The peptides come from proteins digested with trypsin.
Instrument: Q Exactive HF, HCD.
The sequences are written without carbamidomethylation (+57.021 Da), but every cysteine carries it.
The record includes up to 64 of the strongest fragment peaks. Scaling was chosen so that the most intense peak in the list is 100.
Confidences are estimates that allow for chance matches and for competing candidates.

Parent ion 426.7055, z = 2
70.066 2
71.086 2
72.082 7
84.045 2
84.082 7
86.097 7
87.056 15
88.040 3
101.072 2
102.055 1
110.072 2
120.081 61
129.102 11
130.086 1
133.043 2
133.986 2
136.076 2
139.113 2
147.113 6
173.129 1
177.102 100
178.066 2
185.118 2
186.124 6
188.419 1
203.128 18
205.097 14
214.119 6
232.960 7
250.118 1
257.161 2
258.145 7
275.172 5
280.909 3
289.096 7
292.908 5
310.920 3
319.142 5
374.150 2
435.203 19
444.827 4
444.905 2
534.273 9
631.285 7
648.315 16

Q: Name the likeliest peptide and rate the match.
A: GFNVCQK (confidence 99%)

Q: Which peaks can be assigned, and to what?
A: a2 (177.102), Imm-F (120.081), y3 (435.203), y5 (648.315), Imm-N (87.056), b2 (205.097), y1-H2O (129.102), y4 (534.273), Imm-V (72.082), y5-NH3 (631.285), y2-NH3 (258.145), internal CQ (289.096), Imm-K-NH3 (84.082), internal NV-CO (186.124), internal NV (214.119), y1 (147.113), y2 (275.172), b3 (319.142), Imm-Q (101.072), y2-H2O (257.161), Imm-Q-NH3 (84.045), Imm-C(cam) (133.043), internal NVC (374.150), y1-NH3 (130.086)